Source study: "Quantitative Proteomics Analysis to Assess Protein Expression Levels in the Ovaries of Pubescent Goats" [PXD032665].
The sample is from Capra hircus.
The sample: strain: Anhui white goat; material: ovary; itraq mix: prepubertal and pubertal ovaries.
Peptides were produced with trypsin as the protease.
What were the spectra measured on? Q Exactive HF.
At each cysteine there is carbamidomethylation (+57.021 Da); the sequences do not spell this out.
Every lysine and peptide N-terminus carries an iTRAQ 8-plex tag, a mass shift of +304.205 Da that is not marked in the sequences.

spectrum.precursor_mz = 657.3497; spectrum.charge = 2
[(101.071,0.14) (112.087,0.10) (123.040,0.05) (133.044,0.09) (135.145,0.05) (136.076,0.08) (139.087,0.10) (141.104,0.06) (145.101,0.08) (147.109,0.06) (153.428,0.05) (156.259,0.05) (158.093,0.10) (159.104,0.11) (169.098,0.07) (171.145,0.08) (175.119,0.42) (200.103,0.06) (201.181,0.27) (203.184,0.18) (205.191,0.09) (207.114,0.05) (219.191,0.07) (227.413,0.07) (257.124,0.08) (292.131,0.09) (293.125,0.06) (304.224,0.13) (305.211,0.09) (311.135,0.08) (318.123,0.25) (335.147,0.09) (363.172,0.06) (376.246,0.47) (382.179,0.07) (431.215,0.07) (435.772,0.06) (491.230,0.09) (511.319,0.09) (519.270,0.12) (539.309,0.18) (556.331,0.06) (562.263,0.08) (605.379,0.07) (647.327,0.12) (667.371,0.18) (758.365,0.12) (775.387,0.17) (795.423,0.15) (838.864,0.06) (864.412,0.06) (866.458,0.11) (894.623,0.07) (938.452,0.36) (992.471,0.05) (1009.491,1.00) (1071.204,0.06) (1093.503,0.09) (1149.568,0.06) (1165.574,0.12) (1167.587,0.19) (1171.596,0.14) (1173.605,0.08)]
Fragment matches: 376.246 b1 | 175.119 y1 | 938.452 y7 | 318.123 y2-NH3 | 539.309 b2 | 667.371 b3 | 775.387 y6 | 795.423 b4 | 101.071 immonium Q | 758.365 y6-NH3 | 647.327 y5 | 519.270 y4 | 866.458 b5 | 112.087 immonium R-NH3 | 158.093 y1-NH3 | 305.211 intact tag | 511.319 a2 | 133.044 immonium C(cam) | 335.147 y2 | 136.076 immonium Y | 431.215 y3-NH3
Interpretation: AYQQALCR (confidence 0.99)
Mods: only the fixed ones; Molecular formula: C49[13C]7H92N17[15N]O16S; Calculated mass: 1312.6865 Da; Error: -1.2 ppm; Share of listed intensity explained: 44%; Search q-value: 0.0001; Order not fixed by the main ion series: none